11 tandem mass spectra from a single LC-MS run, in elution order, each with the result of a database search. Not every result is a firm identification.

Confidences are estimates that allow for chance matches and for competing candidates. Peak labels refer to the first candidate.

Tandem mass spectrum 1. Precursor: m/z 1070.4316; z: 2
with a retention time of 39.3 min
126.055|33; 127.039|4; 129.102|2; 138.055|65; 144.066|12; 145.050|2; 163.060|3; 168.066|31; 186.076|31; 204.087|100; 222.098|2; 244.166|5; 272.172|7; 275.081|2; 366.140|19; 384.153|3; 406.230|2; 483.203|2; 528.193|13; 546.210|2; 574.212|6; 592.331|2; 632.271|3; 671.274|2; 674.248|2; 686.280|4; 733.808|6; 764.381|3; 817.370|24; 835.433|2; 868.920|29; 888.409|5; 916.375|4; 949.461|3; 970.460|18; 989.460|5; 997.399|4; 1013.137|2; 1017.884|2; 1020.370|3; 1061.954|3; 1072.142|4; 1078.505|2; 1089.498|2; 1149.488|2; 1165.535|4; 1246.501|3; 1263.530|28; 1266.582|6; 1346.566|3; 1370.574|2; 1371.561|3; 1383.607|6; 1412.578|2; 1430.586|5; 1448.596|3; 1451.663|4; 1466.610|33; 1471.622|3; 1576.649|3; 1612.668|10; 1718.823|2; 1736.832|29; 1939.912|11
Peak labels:
129.102	y1-H2O
138.055	oxonium HexNAc fragment
144.066	oxonium HexNAc fragment
168.066	oxonium HexNAc-2H2O
186.076	oxonium HexNAc-H2O
204.087	oxonium HexNAc
244.166	y2
275.081	b2
366.140	oxonium HexHexNAc
528.193	oxonium Hex2HexNAc
574.212	internal PGC[Carbamidomethyl]C[Carbamidomethyl]V
632.271	Y0++
733.808	Y1++
817.370	y7
888.409	y8
916.375	Y3++
989.460	y9
997.399	Y4++
1020.370	b9
1149.488	y10
1263.530	Y0
1466.610	Y1
1612.668	Y1+Fuc
Top candidate: N[Glycan:HexNAc2Hex2Fuc1]C[Carbamidomethyl]TAPGC[Carbamidomethyl]C[Carbamidomethyl]VPK
How sure: good, 90%
Modifications: an N-glycan of composition HexNAc2Hex2Fuc1 on N1, carbamidomethylation on C2, carbamidomethylation on C7 and carbamidomethylation on C8
Share of listed intensity explained: 64%
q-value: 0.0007
Organism: Bombyx mori

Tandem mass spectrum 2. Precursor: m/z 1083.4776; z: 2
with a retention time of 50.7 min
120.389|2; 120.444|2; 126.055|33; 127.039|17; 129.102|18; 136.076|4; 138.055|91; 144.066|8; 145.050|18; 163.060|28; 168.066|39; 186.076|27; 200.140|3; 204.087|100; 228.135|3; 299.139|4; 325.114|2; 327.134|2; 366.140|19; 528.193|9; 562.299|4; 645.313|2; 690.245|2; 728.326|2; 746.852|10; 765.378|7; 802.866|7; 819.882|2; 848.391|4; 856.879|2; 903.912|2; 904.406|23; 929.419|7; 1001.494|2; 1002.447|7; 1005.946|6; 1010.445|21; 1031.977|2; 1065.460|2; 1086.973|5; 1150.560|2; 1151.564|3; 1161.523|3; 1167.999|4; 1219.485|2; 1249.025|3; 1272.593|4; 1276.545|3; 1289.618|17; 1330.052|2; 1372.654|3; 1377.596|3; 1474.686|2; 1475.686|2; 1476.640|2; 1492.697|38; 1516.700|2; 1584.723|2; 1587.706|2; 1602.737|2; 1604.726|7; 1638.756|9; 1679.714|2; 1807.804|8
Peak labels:
129.102	y1-H2O
136.076	immonium Y
138.055	oxonium HexNAc fragment
144.066	oxonium HexNAc fragment
168.066	oxonium HexNAc-2H2O
186.076	oxonium HexNAc-H2O
204.087	oxonium HexNAc
299.139	a2
327.134	b2
366.140	oxonium HexHexNAc
528.193	oxonium Hex2HexNAc
562.299	y5
645.313	Y0++
728.326	b6
746.852	Y1++
819.882	Y1+Fuc++
848.391	Y2++
929.419	Y3++
1010.445	Y4++
1289.618	Y0
1492.697	Y1
1638.756	Y1+Fuc
Top candidate: YYGESKPFGN[Glycan:HexNAc2Hex2Fuc1]K
How sure: good, 90%
Modifications: an N-glycan of composition HexNAc2Hex2Fuc1 on N10
Share of listed intensity explained: 65%
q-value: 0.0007

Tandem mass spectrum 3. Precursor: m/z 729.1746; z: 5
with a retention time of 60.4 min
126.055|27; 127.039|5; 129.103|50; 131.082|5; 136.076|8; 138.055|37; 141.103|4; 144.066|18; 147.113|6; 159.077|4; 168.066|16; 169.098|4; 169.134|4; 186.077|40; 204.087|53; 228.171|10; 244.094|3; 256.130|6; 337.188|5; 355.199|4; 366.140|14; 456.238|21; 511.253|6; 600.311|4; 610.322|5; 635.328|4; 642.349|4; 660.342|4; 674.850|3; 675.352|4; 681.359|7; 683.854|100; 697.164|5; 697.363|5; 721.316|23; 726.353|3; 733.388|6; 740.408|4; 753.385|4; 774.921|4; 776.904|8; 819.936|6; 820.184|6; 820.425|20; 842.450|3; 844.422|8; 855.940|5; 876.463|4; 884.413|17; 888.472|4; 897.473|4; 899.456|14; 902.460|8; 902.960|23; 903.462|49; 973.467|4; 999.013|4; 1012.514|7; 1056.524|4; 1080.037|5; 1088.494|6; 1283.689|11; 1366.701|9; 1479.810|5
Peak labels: no assignments
Top candidate: no peptide assigned

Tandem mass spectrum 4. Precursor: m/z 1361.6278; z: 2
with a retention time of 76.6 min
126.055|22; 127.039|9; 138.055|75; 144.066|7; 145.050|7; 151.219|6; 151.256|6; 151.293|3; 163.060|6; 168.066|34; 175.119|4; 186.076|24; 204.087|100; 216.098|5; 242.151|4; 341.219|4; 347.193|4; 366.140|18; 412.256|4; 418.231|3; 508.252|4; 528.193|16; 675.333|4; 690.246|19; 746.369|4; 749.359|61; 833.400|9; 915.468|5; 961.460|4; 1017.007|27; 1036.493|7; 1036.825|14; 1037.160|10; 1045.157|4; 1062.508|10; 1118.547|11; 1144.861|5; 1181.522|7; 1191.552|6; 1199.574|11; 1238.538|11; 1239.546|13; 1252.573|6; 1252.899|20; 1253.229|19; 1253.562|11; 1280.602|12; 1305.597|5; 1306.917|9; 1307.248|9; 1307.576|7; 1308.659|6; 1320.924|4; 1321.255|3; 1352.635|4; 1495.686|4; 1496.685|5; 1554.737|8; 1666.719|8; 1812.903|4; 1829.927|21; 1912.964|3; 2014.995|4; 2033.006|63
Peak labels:
138.055	oxonium HexNAc fragment
144.066	oxonium HexNAc fragment
168.066	oxonium HexNAc-2H2O
186.076	oxonium HexNAc-H2O
204.087	oxonium HexNAc
216.098	internal QS
242.151	internal LQ
341.219	b3
347.193	y3
366.140	oxonium HexHexNAc
412.256	b4
418.231	y4
528.193	oxonium Hex2HexNAc
675.333	y6
746.369	y7
833.400	y8
915.468	Y0++
961.460	y9
1017.007	Y1++
1062.508	y10
1118.547	Y2++
1191.552	y11
1199.574	Y3++
1280.602	Y4++
1305.597	y12
1829.927	Y0
2033.006	Y1
Top candidate: VLQALN[Glycan:HexNAc2Hex3]ETQSAQEAAEK
How sure: good, 90%
Modifications: an N-glycan of composition HexNAc2Hex3 on N6
Share of listed intensity explained: 58%
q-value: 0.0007

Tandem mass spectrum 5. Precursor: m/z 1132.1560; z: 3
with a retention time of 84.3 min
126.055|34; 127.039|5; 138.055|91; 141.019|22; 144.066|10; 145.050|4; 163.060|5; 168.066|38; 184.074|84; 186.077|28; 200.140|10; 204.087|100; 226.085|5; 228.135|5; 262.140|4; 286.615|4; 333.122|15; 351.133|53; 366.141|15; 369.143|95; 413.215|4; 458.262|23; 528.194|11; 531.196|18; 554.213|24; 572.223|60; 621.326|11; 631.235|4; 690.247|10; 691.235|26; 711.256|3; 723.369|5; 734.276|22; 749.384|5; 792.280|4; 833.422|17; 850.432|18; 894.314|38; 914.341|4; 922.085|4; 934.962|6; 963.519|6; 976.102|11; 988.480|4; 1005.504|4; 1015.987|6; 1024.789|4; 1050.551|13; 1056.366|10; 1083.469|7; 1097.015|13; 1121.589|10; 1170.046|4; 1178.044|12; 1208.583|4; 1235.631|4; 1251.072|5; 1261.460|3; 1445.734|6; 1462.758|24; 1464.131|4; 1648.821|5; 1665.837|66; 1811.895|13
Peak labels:
138.055	oxonium HexNAc fragment
144.066	oxonium HexNAc fragment
168.066	oxonium HexNAc-2H2O
186.077	oxonium HexNAc-H2O
200.140	a2
204.087	oxonium HexNAc
228.135	b2
262.140	y2
366.141	oxonium HexHexNAc
413.215	b4
458.262	y4
528.194	oxonium Hex2HexNAc
621.326	y5
749.384	y6
833.422	Y1++
850.432	y7
934.962	Y2++
963.519	y8
988.480	b9-NH3
1005.504	b9
1015.987	Y3++
1050.551	y9
1097.015	Y4++
1121.589	y10
1178.044	Y5++
1235.631	y11
1462.758	Y0
1665.837	Y1
1811.895	Y1+Fuc
Top candidate: NLN[Glycan:HexNAc4Hex6Fuc1]ASITQYPVDK with an M+1 precursor
How sure: good, 90%
Modifications: an N-glycan of composition HexNAc4Hex6Fuc1 on N3
Share of listed intensity explained: 48%
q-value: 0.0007
Organism: Bombyx mori

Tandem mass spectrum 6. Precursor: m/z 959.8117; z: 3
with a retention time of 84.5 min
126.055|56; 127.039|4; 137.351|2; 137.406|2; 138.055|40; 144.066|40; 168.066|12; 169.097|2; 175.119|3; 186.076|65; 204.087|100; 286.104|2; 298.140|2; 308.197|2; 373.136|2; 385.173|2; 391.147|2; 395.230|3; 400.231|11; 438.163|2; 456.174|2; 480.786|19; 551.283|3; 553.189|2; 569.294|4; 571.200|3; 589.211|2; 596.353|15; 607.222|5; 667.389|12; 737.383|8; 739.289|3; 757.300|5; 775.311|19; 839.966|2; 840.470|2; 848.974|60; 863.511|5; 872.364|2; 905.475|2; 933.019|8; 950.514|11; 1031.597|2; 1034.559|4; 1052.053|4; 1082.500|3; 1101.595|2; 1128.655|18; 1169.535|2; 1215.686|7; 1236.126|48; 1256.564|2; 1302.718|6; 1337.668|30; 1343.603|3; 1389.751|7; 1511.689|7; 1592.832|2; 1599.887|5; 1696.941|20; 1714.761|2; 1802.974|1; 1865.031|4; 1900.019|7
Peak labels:
138.055	oxonium HexNAc fragment
144.066	oxonium HexNAc fragment
168.066	oxonium HexNAc-2H2O
169.097	internal PA
175.119	y1
186.076	oxonium HexNAc-H2O
204.087	oxonium HexNAc
286.104	b3-H2O
308.197	internal PPL
373.136	b4-H2O
385.173	internal TDPA
391.147	b4
395.230	internal PPLS
400.231	y3
480.786	y9++
569.294	internal PPLSSS
589.211	b6-H2O
596.353	y5
607.222	b6
667.389	y6
757.300	b8-H2O
775.311	b8
839.966	y17-H2O++
840.470	y17-H2O++ M+1
848.974	y17++
863.511	y8
872.364	b9
933.019	y19++
1031.597	y10
1082.500	b11
1128.655	y11
1169.535	b12
1215.686	y12
1236.126	Y0++
1256.564	b13
1302.718	y13
1337.668	Y1++
1343.603	b14
1389.751	y14
1511.689	b16
1599.887	y16
1696.941	y17
1865.031	y19
Top candidate: ESSSTDPAPPLSSSPAPPVAPVPQR with O-linked sugar of composition HexNAc2 (+406.159 Da) (unlocalised)
How sure: good, 90%

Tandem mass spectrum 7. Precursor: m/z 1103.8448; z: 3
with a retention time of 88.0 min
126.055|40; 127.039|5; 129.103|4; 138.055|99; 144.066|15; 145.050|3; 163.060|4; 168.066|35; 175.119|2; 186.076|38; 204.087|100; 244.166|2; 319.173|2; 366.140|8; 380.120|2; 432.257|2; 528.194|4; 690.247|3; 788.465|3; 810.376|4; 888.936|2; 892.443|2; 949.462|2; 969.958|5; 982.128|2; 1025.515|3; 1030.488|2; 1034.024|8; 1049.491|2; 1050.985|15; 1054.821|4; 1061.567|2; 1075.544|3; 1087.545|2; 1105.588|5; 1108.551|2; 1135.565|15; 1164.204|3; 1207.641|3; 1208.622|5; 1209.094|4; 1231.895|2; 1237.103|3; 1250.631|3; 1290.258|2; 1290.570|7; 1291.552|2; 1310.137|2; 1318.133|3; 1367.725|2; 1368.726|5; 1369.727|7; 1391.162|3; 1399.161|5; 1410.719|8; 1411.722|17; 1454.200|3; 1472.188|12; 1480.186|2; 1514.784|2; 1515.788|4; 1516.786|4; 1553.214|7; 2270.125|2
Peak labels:
138.055	oxonium HexNAc fragment
144.066	oxonium HexNAc fragment
168.066	oxonium HexNAc-2H2O
175.119	y1
186.076	oxonium HexNAc-H2O
204.087	oxonium HexNAc
319.173	y3
366.140	oxonium HexHexNAc
432.257	y4
528.194	oxonium Hex2HexNAc
788.465	y8
892.443	b7
1034.024	Y0++
1061.567	y11
1135.565	Y1++
1237.103	Y2++
1310.137	Y2+Fuc++
1318.133	Y3++
1399.161	Y4++
1480.186	Y5++
2270.125	Y1
Top candidate: YKKDELDNGTDVSAVLGSR, glycosylated (about 1241 Da of glycan, composition uncertain), taking the precursor as the M+1 isotope peak
How sure: good, 90%

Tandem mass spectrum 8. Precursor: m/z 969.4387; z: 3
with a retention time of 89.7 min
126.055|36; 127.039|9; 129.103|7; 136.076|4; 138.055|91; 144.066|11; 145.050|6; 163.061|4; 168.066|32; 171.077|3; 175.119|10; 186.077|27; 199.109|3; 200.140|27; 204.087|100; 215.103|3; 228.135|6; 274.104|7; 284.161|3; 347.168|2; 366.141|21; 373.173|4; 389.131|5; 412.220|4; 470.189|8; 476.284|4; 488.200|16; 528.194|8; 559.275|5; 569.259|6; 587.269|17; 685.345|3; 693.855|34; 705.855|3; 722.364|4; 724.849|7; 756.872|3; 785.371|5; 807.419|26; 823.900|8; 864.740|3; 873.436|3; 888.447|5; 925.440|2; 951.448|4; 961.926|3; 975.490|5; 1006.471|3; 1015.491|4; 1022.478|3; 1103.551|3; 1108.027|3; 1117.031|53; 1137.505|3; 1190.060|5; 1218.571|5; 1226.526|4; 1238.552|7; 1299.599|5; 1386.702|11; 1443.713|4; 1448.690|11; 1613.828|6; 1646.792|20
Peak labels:
138.055	oxonium HexNAc fragment
144.066	oxonium HexNAc fragment
168.066	oxonium HexNAc-2H2O
175.119	y1
186.077	oxonium HexNAc-H2O
199.109	internal PT
204.087	oxonium HexNAc
215.103	b2
274.104	internal DTG
366.141	oxonium HexHexNAc
373.173	b4
389.131	internal DTGD
470.189	b5-H2O
476.284	y4
488.200	b5
528.194	oxonium Hex2HexNAc
559.275	a6
569.259	b6-H2O
587.269	b6
722.364	y13++
785.371	b8
1015.491	Y0++
1117.031	Y1++
1190.060	Y1+Fuc++
1218.571	Y2++
1299.599	Y3++
1443.713	y13
Top candidate: VDTGDVPTPITDNN[Glycan:HexNAc2Hex2Fuc1]DTSIR
How sure: good, 90%
Modifications: an N-glycan of composition HexNAc2Hex2Fuc1 on N14
Share of listed intensity explained: 61%
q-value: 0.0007
Organism: Bombyx mori

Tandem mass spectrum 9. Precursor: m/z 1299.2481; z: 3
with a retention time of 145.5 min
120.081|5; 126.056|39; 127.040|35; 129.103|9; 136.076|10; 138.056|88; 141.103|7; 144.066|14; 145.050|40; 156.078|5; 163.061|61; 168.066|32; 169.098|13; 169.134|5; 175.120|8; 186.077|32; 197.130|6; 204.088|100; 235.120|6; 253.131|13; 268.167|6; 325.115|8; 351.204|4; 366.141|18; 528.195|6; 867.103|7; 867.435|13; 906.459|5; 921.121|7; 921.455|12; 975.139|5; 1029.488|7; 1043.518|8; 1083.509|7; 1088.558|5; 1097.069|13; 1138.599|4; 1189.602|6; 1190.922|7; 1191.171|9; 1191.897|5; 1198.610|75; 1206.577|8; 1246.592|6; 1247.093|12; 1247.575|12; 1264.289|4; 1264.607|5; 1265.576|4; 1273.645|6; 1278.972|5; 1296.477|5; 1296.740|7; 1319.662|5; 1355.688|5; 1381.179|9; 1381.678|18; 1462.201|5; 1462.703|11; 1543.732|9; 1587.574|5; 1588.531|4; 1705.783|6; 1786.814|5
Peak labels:
120.081	immonium F
129.103	y1-H2O
136.076	immonium Y
138.056	oxonium HexNAc fragment
144.066	oxonium HexNAc fragment
168.066	oxonium HexNAc-2H2O
186.077	oxonium HexNAc-H2O
204.088	oxonium HexNAc
366.141	oxonium HexHexNAc
528.195	oxonium Hex2HexNAc
867.103	Y2+++
867.435	Y2+++ M+1
906.459	y8
921.121	Y3+++
921.455	Y3+++ M+1
975.139	Y4+++
1043.518	y9
1097.069	Y0++
1198.610	Y1++
1206.577	y10
1319.662	y11
1381.179	Y3++
1381.678	Y3++ M+1
1462.201	Y4++
1462.703	Y4++ M+1
Top candidate: IGNFSIELLYHTSNLEQSK, glycosylated (about 1703 Da of glycan, composition uncertain)
How sure: good, 90%

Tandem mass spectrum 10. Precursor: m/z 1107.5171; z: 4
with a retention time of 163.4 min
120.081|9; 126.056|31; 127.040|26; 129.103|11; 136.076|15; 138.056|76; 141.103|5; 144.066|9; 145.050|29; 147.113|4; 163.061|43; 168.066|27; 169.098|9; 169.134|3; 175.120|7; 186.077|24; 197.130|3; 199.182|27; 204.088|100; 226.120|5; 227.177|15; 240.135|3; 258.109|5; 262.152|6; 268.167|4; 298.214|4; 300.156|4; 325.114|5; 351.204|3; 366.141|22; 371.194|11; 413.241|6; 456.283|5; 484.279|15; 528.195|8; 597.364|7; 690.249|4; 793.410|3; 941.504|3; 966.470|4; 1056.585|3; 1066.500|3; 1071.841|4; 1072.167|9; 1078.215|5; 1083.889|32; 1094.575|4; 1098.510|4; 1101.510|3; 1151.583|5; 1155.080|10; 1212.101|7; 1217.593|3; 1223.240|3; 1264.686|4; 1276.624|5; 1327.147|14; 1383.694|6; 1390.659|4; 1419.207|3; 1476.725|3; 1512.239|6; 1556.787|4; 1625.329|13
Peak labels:
136.076	immonium Y
138.056	oxonium HexNAc fragment
144.066	oxonium HexNAc fragment
168.066	oxonium HexNAc-2H2O
175.120	y1
186.077	oxonium HexNAc-H2O
199.182	a2
204.088	oxonium HexNAc
226.120	internal PQ
227.177	b2
258.109	internal ADA
262.152	y2
298.214	b3
300.156	internal IAD
366.141	oxonium HexHexNAc
371.194	internal IADA
413.241	b4
456.283	a5
484.279	b5
528.195	oxonium Hex2HexNAc
597.364	b6
941.504	b9
1083.889	Y1+++
1151.583	Y2+++
1625.329	Y1++
Top candidate: LIADAITENPQNYHIYEGLSTLTN[Glycan:HexNAc2Hex6]ISR with an M+2 precursor
How sure: good, 90%
Modifications: an N-glycan of composition HexNAc2Hex6 on N24
Share of listed intensity explained: 60%
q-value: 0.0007

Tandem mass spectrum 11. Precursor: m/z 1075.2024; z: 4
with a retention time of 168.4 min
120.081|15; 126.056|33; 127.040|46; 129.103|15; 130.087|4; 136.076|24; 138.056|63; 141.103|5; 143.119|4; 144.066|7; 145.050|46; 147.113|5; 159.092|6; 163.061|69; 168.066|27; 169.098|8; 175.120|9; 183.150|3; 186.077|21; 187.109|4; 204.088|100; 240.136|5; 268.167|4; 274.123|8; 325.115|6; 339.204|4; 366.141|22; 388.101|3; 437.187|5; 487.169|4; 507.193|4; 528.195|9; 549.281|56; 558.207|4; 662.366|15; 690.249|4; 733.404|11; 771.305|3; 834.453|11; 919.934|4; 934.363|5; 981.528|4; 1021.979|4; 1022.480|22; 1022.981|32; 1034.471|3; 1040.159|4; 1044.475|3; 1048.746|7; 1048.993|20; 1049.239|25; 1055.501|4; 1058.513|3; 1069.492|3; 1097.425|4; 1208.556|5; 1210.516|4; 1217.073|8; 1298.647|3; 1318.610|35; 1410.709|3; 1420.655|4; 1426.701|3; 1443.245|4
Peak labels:
120.081	immonium F
136.076	immonium Y
138.056	oxonium HexNAc fragment
144.066	oxonium HexNAc fragment
168.066	oxonium HexNAc-2H2O
175.120	y1
186.077	oxonium HexNAc-H2O
204.088	oxonium HexNAc
366.141	oxonium HexHexNAc
507.193	b4
528.195	oxonium Hex2HexNAc
549.281	y4
662.366	y5
733.404	y6
771.305	b6
834.453	y7
934.363	b7
981.528	y8
1097.425	b8
1210.516	b9
1217.073	Y0++
1318.610	Y1++
Top candidate: YPMDYTYYIQNFTALPYNR plus an N-glycan near 1865 Da; its composition is open
How sure: good, 90%

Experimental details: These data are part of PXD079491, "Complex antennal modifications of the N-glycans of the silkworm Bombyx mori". Biological source: Bombyx mori. Silkworm proteins, HILIC-enriched and trypsin-digested in solution (or gel bands in-gel digested), run on an Ultimate 3000 nano-HPLC with PepMap precolumn and a Q Exactive HF by LC-MS/MS. Sample details: extract: HILIC glycopeptide enrichment, trypsin in-solution digest. Enzyme used for proteolysis: trypsin. Acquisition: HCD on Q Exactive HF.